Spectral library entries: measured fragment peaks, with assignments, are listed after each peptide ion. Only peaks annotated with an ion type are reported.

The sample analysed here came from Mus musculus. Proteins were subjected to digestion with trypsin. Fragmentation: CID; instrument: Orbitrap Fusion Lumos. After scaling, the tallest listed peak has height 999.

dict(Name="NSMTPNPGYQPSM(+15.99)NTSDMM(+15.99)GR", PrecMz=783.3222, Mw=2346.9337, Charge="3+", MZ=[305.130,333.124,379.177,416.162,434.172,446.206,510.218,620.744,621.243,625.247,627.258,629.750,645.269,657.301,684.772,685.271,693.779,712.279,742.322,775.312,799.344,803.822,813.326,843.344,843.841,852.348,909.369,927.371,944.397,945.384,948.891,957.897,962.407,999.421,1008.422,1072.455,1073.447,1090.467,1258.493,1274.544], int=[15,35,16,20,232,25,26,72,80,58,67,913,401,18,80,110,645,124,26,62,26,33,60,71,92,999,45,85,72,87,137,584,374,32,96,83,101,443,85,17], ion=["a3+","b3+","y3+","b4-H2O+","b4+","internal-PGYQ","y4+","y11-H2O++","y11-H2O++ 13C","y5+","b6-H2O+","y11++","b6+","internal-PNPGYQ","y12-H2O++","y12-NH3++","y12++","y6+","b7+","y13++","b8+","y14++","y7+","y15-H2O++","y15-NH3++","y15++","y16++","y8+","b9-H2O+","b9-NH3+","y17-H2O++","y17++","b9+","y18-H2O++","y18++","b10-H2O+","b10-NH3+","b10+","y11+","b12+"])
Chance of being right: 0.90
Not ruled out: NSMTPNPGYQPSM(+15.99)NTSDM(+15.99)MGR 0.10